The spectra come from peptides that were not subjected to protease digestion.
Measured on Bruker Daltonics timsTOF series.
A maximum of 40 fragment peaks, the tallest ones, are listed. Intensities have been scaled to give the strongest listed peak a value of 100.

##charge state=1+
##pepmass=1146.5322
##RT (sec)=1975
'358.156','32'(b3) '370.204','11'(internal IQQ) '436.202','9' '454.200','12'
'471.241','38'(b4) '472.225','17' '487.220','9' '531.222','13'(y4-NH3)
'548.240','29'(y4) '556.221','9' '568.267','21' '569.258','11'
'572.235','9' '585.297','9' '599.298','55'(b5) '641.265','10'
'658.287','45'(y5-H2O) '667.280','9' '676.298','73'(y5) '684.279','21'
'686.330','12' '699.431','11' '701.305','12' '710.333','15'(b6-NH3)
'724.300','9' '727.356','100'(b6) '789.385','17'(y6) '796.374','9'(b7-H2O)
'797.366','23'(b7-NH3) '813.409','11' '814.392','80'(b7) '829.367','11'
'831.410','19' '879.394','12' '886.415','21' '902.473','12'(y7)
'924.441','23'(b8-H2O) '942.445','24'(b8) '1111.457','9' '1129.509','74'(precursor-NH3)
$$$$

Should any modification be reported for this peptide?
No.

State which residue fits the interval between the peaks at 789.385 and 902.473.
Subtraction gives 113.088, which matches the residue mass of leucine or isoleucine (L/I) (113.084).

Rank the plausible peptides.
DELIQQSQW
Confidence in the match: 99%

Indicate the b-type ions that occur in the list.
b3, b4, b5, b6, b7 and b8.

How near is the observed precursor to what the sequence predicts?
Using the theoretical m/z of 1146.5426, one obtains an error of -9.1 ppm.